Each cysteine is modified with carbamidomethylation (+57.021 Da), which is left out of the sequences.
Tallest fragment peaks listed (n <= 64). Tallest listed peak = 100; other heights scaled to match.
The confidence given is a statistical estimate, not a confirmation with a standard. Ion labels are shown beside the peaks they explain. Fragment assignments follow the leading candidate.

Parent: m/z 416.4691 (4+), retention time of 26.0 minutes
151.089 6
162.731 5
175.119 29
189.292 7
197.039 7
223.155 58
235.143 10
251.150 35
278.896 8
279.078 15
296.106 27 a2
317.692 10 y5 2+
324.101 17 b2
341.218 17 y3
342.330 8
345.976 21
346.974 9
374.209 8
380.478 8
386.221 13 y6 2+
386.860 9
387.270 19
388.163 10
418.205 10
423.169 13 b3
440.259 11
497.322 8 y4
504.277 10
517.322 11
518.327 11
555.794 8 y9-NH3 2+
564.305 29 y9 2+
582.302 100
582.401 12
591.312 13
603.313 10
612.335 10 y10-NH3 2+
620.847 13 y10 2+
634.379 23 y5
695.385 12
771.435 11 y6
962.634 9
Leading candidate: CYVLNELHHRPPK (99%)
Calculated mass: 1661.8460 Da
Mass error: +0.8 ppm
Intensity explained: 29%
Measured neutral mass: 1661.847 Da

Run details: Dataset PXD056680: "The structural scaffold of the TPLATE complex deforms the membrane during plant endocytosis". This one is from Arabidopsis thaliana. Peptides were produced with trypsin as the protease.